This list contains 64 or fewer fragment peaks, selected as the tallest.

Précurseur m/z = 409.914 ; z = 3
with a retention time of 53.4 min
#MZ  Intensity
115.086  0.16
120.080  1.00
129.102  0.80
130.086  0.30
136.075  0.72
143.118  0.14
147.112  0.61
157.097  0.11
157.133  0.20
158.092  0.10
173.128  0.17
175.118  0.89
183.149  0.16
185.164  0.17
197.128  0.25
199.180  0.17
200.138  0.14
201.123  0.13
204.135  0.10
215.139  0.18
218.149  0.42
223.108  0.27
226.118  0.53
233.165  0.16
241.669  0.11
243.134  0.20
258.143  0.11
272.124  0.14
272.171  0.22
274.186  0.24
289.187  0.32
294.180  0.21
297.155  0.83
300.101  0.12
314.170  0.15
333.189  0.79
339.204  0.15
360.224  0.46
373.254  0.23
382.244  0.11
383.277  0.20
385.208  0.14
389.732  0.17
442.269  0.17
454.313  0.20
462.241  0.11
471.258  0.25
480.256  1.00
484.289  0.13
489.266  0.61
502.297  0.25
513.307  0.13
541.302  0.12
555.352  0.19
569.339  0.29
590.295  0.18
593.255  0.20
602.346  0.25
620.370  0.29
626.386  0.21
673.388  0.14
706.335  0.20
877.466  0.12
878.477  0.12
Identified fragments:
| m/z | ion |
|---|---|
| 147.11 | y1 +K |
| 218.15 | y2 +A |
| 289.19 | y3 +A |
| 360.22 | y4 +A |
| 489.27 | y5 +E |
| 602.35 | y6 +L |
| 673.39 | y7 +A |
| 555.35 | b5 |
| 626.39 | b6 +A |
| 129.10 | y1-H2O |
| 130.09 | y1-NH3 |
| 200.14 | y2-H2O |
| 201.12 | y2-NH3 |
| 471.26 | y5-H2O |
| 272.12 | int(EAA) |
| 314.17 | int(ELA) |
| 385.21 | int(ELAA) |
| 442.27 | int(KELA) |
Sequences that fit:
1) LKELAALEAAAK [98%]
Mods: none; Formula: C55H98N14O17; Calculated monoisotopic mass: 1226.7234 Da; Intensity explained: 30%; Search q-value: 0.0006; Organism: Homo sapiens; Observed mass: 1226.720 Da

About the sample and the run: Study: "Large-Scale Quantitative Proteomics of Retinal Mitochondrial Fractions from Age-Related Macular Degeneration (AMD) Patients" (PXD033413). The origin of the sample is Homo sapiens. Experimental condition: material: retinal pigment epithelium, organelle-enriched fraction; clinical group: early AMD (Minnesota Grading System stage 2). The peptides result from digestion with trypsin. The instrument was Orbitrap Fusion Lumos.